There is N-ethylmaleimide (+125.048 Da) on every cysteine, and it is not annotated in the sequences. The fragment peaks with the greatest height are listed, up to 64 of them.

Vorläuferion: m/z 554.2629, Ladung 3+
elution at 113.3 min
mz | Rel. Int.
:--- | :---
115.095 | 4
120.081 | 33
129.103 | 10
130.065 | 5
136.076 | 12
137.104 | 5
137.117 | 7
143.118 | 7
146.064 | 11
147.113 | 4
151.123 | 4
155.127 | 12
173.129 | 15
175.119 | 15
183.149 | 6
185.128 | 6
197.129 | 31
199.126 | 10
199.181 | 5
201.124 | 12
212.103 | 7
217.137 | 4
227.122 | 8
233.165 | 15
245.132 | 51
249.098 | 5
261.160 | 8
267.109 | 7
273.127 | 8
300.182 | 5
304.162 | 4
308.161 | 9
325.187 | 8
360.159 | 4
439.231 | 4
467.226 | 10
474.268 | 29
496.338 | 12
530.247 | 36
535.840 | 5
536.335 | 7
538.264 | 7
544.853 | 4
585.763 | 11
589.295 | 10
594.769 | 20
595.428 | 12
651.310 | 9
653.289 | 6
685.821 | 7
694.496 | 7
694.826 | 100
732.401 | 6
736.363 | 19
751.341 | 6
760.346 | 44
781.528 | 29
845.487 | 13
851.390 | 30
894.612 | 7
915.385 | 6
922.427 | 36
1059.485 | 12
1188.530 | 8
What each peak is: {"y1 +R": 175.12, "y2 +E": 304.16, "y4 +GI": 474.27, "y5 +D": 589.30, "y6 +F": 736.36, "y7 +D": 851.39, "y8 +A": 922.43, "y9 +H": 1059.49, "y9^2": 530.25, "y10 +E": 1188.53, "y10^2": 594.77, "y11^2 +I": 651.31, "y12^2 +S": 694.83, "y13^2 +M": 760.35, "b2 +[Acetyl]-VM": 273.13, "b3 +S": 360.16, "y10-H2O^2": 585.76, "y12-H2O^2": 685.82, "y13-H2O^2": 751.34, "a2": 245.13, "int(SI-CO)": 173.13, "int(SI)": 201.12, "int(EH-H2O)": 249.10, "int(EH)": 267.11, "int(SIEH)": 467.23, "Imm-F": 120.08}
Best hit: [Acetyl]-VMSIEHADFDGIER
Confidence: moderate, 80%
Lower-ranked matches: none close

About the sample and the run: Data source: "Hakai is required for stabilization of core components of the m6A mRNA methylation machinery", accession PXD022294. The sample under study is from Drosophila melanogaster. Recorded for this sample: strain: S2R+; material: cells; silac mix: Hakai knockdown (heavy) vs lacZ control knockdown (light), forward. Protein cleavage by trypsin. Acquired on Q Exactive Plus with HCD.